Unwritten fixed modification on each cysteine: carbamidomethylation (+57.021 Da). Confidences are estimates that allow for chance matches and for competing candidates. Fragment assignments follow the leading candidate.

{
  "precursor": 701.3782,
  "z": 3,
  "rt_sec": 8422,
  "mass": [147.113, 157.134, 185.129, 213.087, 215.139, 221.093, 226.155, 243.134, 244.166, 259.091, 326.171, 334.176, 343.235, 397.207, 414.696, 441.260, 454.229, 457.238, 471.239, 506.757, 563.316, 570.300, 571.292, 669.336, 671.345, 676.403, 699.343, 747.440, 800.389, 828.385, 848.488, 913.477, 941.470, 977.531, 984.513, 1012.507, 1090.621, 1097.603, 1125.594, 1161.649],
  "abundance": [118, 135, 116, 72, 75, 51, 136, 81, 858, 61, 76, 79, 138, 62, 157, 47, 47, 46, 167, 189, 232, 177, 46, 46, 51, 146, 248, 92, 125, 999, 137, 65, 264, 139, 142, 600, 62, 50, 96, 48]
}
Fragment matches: 147.113: y1 +K | 244.166: y2 +P | 343.235: y3 +V | 563.316: y5 +GY | 676.403: y6 +I | 747.440: y7 +A | 848.488: y8 +T | 977.531: y9 +E | 1090.621: y10 +I | 1161.649: y11 +A | 441.260: b5 | 570.300: b6 +E | 699.343: b7 +E | 828.385: b8 +E | 414.696: b8 2+ | 941.470: b9 +I | 471.239: b9 2+ | 1012.507: b10 +A | 506.757: b10 2+ | 1125.594: b11 +I | 226.155: y2-H2O | 669.336: b13-H2O 2+ | 671.345: a7 | 800.389: a8 | 913.477: a9 | 984.513: a10 | 1097.603: a11 | 157.134: internal IA-CO | 185.129: internal IA | 215.139: internal EI-CO | 221.093: internal GY | 243.134: internal EI | 259.091: internal EE | 334.176: internal IGY
Sequences that fit:
#1 RVAGGEEEIAIETAIGYVPK, 99%
Modifications: none; Theoretical neutral mass: 2101.1055 Da; Precursor error: +3.4 ppm; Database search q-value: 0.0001; From protein: Phosphoenolpyruvate carboxykinase [GTP] (pck-1, O44906); Location: 570-589; Residues whose order the peaks leave open: R1-G5, G16-Y17

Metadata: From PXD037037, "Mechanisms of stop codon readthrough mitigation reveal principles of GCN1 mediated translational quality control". Organisms in this study: Caenorhabditis elegans and Homo sapiens. Cleavage enzyme: trypsin. Which instrument and fragmentation? Q Exactive HF and HCD.